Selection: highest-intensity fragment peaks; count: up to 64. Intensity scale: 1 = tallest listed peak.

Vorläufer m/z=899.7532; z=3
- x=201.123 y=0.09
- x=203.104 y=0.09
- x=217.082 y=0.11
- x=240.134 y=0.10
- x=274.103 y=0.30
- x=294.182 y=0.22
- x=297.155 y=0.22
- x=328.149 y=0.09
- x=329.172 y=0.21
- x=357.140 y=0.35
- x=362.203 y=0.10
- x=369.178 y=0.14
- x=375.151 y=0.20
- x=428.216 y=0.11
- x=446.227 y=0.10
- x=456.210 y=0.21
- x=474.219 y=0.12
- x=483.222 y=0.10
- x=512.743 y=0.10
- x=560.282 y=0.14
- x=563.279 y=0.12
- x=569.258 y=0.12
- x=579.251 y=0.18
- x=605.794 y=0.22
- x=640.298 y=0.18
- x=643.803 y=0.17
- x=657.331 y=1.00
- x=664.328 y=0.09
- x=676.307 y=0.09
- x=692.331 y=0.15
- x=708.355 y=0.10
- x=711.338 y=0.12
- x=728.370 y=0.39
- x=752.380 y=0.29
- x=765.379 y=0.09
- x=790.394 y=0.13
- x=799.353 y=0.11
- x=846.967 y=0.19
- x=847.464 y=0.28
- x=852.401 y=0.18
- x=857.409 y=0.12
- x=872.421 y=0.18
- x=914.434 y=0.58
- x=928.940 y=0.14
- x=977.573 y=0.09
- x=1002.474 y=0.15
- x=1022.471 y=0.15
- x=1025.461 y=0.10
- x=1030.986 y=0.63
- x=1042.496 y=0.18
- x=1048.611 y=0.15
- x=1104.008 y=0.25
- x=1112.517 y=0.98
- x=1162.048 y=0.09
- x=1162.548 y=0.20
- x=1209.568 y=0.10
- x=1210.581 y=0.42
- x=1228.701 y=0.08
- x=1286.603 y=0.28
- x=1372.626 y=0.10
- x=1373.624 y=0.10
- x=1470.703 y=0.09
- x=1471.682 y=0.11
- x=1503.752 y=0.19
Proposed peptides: no confident match

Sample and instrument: The proteins underwent trypsin digestion. Acquisition: HCD on Q Exactive HF.